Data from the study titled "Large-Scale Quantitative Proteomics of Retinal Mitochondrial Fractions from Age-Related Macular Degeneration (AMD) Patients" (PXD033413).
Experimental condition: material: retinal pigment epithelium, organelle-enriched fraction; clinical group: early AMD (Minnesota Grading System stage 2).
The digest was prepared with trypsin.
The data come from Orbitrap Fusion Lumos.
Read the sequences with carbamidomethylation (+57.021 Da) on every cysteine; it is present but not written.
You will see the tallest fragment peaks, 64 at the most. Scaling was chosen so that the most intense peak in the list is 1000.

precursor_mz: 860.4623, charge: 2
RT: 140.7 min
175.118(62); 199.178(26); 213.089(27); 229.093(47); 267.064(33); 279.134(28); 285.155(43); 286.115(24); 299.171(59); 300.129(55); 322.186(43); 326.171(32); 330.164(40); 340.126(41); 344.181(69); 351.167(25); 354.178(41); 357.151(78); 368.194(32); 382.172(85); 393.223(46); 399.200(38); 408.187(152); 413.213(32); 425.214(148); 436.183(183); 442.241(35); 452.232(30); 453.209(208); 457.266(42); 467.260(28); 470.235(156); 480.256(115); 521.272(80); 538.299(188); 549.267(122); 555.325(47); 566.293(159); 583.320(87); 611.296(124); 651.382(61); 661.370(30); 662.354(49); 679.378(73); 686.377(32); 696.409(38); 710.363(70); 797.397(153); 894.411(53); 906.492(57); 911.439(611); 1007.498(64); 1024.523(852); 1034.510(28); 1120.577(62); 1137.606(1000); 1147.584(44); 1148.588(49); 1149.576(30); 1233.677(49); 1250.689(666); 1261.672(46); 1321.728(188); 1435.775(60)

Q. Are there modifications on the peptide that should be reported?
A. No reportable modification.

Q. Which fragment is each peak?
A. [(175.118, "y1"), (322.186, "y2"), (393.223, "y3"), (480.256, "y4"), (611.296, "y5"), (710.363, "y6"), (797.397, "y7"), (911.439, "y8"), (1024.523, "y9"), (1137.606, "y10"), (1250.689, "y11"), (1321.728, "y12"), (661.370, "y12^2+"), (1435.775, "y13"), (285.155, "b3"), (399.200, "b4"), (470.235, "b5"), (583.320, "b6"), (696.409, "b7"), (894.411, "y8-NH3"), (1007.498, "y9-NH3"), (1120.577, "y10-NH3"), (382.172, "b4-NH3"), (453.209, "b5-NH3"), (566.293, "b6-NH3"), (679.378, "b7-NH3"), (442.241, "a5"), (555.325, "a6"), (229.093, "int NN"), (286.115, "int GNN"), (299.171, "int NAL"), (300.129, "int NNA"), (357.151, "int GNNA"), (413.213, "int NNAL")]

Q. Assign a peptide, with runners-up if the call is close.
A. LGNNALLLNSVMSAFR, confident, 99%

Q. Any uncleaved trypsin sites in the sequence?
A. It has none.

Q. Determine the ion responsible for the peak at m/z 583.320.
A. The signal at m/z 583.320 is annotated b6: the first 6 residues (LGNNAL), charge 1+.

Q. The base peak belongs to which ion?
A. Assignment for m/z 1137.606: y10, i.e. the last 10 residues (LLNSVMSAFR), charge 1+.

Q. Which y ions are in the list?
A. y1, y2, y3, y4, y5, y6, y7, y8, y9, y10, y11, y12 and y13.